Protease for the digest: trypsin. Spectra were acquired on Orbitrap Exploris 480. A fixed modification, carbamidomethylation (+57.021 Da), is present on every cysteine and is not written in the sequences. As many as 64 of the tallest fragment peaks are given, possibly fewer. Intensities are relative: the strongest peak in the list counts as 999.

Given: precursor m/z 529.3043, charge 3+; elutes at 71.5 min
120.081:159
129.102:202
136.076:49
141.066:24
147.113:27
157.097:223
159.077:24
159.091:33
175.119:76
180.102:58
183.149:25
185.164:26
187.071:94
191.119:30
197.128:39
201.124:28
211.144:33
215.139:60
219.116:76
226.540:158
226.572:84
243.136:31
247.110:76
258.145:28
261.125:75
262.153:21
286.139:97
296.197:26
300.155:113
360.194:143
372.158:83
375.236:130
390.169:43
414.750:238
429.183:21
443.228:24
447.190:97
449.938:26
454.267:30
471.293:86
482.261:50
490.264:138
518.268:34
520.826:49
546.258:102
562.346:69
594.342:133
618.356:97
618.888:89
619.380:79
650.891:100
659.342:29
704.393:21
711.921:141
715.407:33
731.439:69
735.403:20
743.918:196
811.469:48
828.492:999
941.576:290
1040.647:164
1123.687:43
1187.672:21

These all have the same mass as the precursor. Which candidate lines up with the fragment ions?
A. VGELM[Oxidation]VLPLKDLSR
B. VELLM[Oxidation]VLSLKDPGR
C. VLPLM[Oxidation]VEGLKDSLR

Choice A (VGELM[Oxidation]VLPLKDLSR).

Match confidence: 0.99
Explained peaks:
y7 828.492
y8 941.576
y7++ 414.750
b2 157.097
a2 129.102
y13++ 743.918
y9 1040.647
LM[Oxidation]V internal 360.194
y13-CH4SO++ 711.921
y4 490.264
y10++ 594.342
y3 375.236
GEL internal 300.155
b5 546.258
y11++ 650.891
y5 618.356
b3 286.139
GELM[Oxidation] internal 447.190
GE internal 187.071
y11-CH4SO++ 618.888
y8++ 471.293
ELM[Oxidation]-H2O internal 372.158
M[Oxidation]V-CO internal 219.116
y1 175.119
M[Oxidation]V internal 247.110
LM[Oxidation] internal 261.125
y6 731.439
y10-CH4SO++ 562.346
b5-CH4SO 482.261
y9++ 520.826
y7-NH3 811.469
y10-CH4SO 1123.687
ELM[Oxidation] internal 390.169
a5 518.268
y12++ 715.407
LP internal 211.144
PLKD internal 454.267
a3 258.145
LS internal 201.124
LP-CO internal 183.149
GE-CO internal 159.077
y10 1187.672
y2 262.153
y13-NH3++ 735.403